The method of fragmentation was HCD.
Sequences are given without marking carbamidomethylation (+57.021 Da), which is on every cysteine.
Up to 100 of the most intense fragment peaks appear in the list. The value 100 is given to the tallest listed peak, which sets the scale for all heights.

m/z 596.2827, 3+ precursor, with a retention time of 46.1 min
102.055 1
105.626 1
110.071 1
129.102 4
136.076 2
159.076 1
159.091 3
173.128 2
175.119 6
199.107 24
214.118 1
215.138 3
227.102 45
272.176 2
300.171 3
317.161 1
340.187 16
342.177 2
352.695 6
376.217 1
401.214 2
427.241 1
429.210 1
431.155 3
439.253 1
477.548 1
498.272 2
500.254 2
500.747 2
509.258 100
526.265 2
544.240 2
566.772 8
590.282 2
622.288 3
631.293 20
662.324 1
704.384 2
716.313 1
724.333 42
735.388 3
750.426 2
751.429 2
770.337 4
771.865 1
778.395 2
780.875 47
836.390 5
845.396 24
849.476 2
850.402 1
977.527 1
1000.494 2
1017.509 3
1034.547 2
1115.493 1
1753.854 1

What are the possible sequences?
PELWEDPSEFRPER, 99%

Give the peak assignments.
175.12 -> y_1+; 401.21 -> y_3+; 704.38 -> y_5+; 352.70 -> y_5++; 1017.51 -> y_8+; 509.26 -> y_8++; 566.77 -> y_9++; 631.29 -> y_10++; 724.33 -> y_11++; 780.88 -> y_12++; 845.40 -> y_13++; 227.10 -> b_2+; 340.19 -> b_3+; 526.27 -> b_4+; 770.34 -> b_6+; 500.25 -> y_8-H2O++; 500.75 -> y_8-NH3++; 622.29 -> y_10-H2O++; 771.87 -> y_12-H2O++; 836.39 -> y_13-H2O++; 199.11 -> a_2+; 498.27 -> a_4+; 590.28 -> p-H2O+++; 272.18 -> internal LW-CO; 300.17 -> internal LW; 429.21 -> internal ELW; 431.16 -> internal WED; 544.24 -> internal LWED; 102.06 -> imm. E; 159.09 -> imm. W

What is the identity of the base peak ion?
The signal at m/z 509.258 corresponds to y_8++, namely the last 8 residues (PSEFRPER), charge 2+.

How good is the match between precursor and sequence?
Compared with the calculated m/z (596.2847), the error amounts to -3.3 ppm.